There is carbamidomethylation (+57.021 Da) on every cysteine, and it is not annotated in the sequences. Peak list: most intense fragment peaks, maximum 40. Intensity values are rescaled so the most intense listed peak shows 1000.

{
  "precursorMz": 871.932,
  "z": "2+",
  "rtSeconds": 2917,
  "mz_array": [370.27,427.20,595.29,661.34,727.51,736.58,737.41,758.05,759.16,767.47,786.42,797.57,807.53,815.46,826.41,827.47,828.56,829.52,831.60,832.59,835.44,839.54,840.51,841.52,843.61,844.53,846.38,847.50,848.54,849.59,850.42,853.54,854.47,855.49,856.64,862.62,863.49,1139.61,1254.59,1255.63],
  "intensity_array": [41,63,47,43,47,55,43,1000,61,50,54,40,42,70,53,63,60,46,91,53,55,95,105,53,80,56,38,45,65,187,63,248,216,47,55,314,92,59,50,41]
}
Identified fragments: {"847.50": "y7", "1139.61": "y9", "1254.59": "y10", "758.05": "y12 2+", "815.46": "y13 2+", "767.47": "b6", "862.62": "p-H2O 2+", "1255.63": "y10 13C"}
Top hit: LDPYDYEM(+15.99)IEVVLK
Posterior probability: 0.90
PTMs: oxidation on M8; Molecular formula: C80H123N15O26S; Matched intensity: 41%; Backbone bonds with an ion: 6 of 13; Measured neutral mass: 1741.849 Da

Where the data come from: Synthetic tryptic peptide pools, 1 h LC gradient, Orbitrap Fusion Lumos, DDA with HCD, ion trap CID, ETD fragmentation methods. For these spectra the fragmentation method was CID. Fragment m/z values are accurate only to about 0.5. Sample: chemically synthesised peptides.